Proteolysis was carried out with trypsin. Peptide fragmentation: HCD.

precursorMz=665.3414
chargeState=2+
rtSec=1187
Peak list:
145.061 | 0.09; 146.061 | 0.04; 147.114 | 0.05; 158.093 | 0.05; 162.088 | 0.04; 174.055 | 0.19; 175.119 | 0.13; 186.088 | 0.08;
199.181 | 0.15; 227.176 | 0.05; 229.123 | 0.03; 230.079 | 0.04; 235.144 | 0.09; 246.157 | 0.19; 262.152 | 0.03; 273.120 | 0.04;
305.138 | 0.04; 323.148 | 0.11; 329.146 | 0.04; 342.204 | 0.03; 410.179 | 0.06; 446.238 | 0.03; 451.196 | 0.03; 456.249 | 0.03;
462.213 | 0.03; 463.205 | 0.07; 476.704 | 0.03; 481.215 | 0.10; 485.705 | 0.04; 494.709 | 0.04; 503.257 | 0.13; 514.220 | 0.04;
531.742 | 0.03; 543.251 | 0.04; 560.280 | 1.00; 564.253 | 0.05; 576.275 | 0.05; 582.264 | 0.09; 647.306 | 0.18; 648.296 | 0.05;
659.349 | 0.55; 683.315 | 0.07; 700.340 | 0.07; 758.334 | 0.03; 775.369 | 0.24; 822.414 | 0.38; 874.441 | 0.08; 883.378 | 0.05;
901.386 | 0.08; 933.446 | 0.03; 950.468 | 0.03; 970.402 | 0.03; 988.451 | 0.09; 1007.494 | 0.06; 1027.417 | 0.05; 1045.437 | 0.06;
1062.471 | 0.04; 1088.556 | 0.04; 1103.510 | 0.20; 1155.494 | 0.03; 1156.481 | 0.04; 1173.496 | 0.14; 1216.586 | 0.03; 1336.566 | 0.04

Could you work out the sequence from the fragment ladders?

At charge 2+, a precursor m/z of 665.3414 gives a neutral mass of 1328.668 Da.

y series (read from the C-terminus; start 19.018, water plus a proton):
y1 175.119: +156.101 = R
y2 262.152: +87.033 = S
y? 576.275: +314.123 = a gap that fits Q + W (order open)
y? 647.306: +71.031 = A
y? 775.369: +128.063 = Q
y? 874.441: +99.072 = V
y? 1103.510: +229.069 = a gap that fits D + N (order open)
y? 1216.586: +113.076 = L/I
Gap from the last y ion to MH+: 113.09 = L/I

b ions: N-terminus first, starting mass one proton (1.007):
b2 227.176: +226.169 = possibly L/I + L/I
b3 342.204: +115.028 = D
b4 456.249: +114.045 = N

Sequence with mass gaps: LLDNVQA<gap 314.123>SR. L is written for L/I.

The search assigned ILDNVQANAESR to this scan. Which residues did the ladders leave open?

Gap 314.123 -> NAE (314.123)
Total: 1328.668 Da calculated, 1328.668 Da from the precursor.

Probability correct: 0.99
Interpreted peaks:
- y1-NH3, 158.09
- y1, 175.12
- a2, 199.18
- b2, 227.18
- y2, 262.15
- DNV internal, 329.15
- b3, 342.20
- b4, 456.25
- y10-H2O^2+, 543.25
- y5, 576.28
- y6, 647.31
- y7-NH3, 758.33
- y7, 775.37
- y8, 874.44
- y10, 1103.51
- y11, 1216.59